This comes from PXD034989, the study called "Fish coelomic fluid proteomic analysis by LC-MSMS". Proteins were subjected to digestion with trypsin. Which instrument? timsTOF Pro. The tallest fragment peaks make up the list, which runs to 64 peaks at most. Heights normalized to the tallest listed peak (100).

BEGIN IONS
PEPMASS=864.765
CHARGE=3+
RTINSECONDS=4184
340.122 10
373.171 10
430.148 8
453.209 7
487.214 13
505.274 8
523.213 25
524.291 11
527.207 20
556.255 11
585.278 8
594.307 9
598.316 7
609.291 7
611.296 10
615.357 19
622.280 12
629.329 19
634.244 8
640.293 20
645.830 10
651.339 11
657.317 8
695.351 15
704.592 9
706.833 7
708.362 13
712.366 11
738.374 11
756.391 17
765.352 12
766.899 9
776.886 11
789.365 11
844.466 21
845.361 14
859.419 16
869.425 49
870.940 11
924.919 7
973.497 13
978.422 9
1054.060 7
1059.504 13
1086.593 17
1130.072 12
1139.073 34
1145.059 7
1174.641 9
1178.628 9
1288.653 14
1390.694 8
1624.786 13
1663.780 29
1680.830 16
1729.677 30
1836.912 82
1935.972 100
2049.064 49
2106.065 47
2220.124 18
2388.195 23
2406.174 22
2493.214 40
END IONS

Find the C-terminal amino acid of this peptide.
K = lysine.

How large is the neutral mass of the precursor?
Neutral mass = 3 × (m/z − 1.00728) = 2591.273 Da.

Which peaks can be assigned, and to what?
615.357: y5 | 844.466: y7 | 973.497: y8 | 1086.593: y9 | 1288.653: y11 | 695.351: y12(2+) | 776.886: y13(2+) | 1680.830: y14 | 869.425: y15(2+) | 1836.912: y16 | 1935.972: y17 | 2049.064: y18 | 2106.065: y19 | 2220.124: y20 | 1139.073: y21(2+) | 2406.174: y22 | 2493.214: y23 | 373.171: b4 | 487.214: b5 | 657.317: b7 | 756.391: b8 | 1663.780: y14-17 | 1130.072: y21-18(2+) | 2388.195: y22-18 | 527.207: b6-17 | 640.293: b7-17 | 738.374: b8-18

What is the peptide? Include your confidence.
VSEGNGLVVGQYTDSLETQHAFIK (prob. 99%)